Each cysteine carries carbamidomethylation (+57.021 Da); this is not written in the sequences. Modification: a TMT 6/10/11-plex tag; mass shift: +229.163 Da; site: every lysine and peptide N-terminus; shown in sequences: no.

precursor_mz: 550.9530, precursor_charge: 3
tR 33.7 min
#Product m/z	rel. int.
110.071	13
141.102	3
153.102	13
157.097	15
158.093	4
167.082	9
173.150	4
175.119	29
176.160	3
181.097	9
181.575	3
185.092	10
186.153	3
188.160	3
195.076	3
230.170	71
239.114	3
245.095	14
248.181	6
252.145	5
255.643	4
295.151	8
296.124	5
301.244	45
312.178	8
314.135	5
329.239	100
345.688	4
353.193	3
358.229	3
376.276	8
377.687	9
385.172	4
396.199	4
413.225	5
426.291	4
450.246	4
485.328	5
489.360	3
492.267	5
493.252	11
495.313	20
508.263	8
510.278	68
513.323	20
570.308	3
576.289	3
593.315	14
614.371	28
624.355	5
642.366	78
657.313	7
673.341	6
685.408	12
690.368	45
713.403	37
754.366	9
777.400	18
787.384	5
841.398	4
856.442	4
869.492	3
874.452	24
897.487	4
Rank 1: VPSEAPSPM(ox)PTHR [99%]
Mods: oxidation on M9
Elemental formula: C68[13C]4H116N19[15N]O22S
Calculated monoisotopic mass: 1649.8398 Da
Mass error: -1.6 ppm
Intensity explained: 88%
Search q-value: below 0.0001
Protein: Sodium-dependent neutral amino acid transporter SLC6A17 (Slc6a17, Q8BJI1)
Protein positions: 680-692
Order not fixed by the main ion series: none
Fragment ions: 175.119 y1, 312.178 y2, 413.225 y3, 510.278 y4, 255.643 y4++, 657.313 y5, 754.366 y6, 377.687 y6++, 841.398 y7, 329.239 b1, 426.291 b2, 513.323 b3, 642.366 b4, 713.403 b5, 897.487 b7, 158.093 y1-NH3, 295.151 y2-NH3, 396.199 y3-NH3, 492.267 y4-H2O, 493.252 y4-NH3, 593.315 y5-CH4SO, 690.368 y6-CH4SO, 345.688 y6-CH4SO++, 777.400 y7-CH4SO, 874.452 y8-CH4SO, 495.313 b3-H2O, 624.355 b4-H2O, 301.244 a1, 485.328 a3, 614.371 a4, 685.408 a5, 869.492 a7, 157.097 internal PS-CO, 167.082 internal PS-H2O, 185.092 internal PS, 239.114 internal TH, 245.095 internal PM(ox), 296.124 internal PSE-H2O, 314.135 internal PSE, 385.172 internal PSEA, 110.071 H immonium, 230.170 whole tag

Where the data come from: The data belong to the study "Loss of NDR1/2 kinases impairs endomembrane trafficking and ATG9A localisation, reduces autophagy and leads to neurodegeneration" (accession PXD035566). organism=Mus musculus. Proteins were proteolysed with trypsin. The spectra come from Orbitrap Eclipse, and fragmentation was by HCD.